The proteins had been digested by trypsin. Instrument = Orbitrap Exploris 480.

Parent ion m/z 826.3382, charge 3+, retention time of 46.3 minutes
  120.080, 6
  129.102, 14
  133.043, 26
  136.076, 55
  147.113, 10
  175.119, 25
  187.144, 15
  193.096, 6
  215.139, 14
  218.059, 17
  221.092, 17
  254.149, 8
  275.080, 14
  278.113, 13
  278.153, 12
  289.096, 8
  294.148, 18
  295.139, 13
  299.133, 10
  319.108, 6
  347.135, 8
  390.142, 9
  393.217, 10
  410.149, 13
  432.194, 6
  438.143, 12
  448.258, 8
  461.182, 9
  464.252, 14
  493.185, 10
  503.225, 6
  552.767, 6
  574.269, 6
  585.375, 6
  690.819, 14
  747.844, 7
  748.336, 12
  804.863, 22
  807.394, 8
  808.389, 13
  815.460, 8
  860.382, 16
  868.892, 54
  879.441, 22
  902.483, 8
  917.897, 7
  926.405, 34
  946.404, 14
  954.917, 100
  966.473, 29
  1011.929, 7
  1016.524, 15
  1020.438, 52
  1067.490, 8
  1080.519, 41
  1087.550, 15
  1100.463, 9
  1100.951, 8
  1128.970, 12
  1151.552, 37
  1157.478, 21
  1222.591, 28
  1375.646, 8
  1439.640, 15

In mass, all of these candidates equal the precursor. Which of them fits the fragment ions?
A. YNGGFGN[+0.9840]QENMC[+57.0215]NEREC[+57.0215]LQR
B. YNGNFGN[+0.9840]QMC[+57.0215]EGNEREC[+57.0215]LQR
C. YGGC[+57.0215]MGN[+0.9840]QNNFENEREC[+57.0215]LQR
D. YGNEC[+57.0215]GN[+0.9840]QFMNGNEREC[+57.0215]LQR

Final answer: C, YGGC[+57.0215]MGN[+0.9840]QNNFENEREC[+57.0215]LQR. b and y ions matched in the spectrum: 5 for A, 5 for B, 15 for C and 5 for D.

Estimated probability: 95%
What each peak is: {"954.917": "y15++", "136.076": "immonium Y", "868.892": "y13++", "1020.438": "y16++", "926.405": "y14++", "133.043": "immonium C(cam)", "175.119": "y1", "804.863": "y12++", "1157.478": "y19++", "221.092": "b2", "218.059": "internal GC[+57.0215]", "860.382": "y13-NH3++", "946.404": "y15-NH3++", "275.080": "internal GGC[+57.0215]", "690.819": "y10++", "410.149": "a4", "278.113": "b3", "438.143": "b4", "1128.970": "y18++", "1100.463": "y17++", "1011.929": "y16-NH3++", "917.897": "y14-NH3++", "747.844": "y11++", "193.096": "a2", "120.080": "immonium F", "552.767": "y8++"}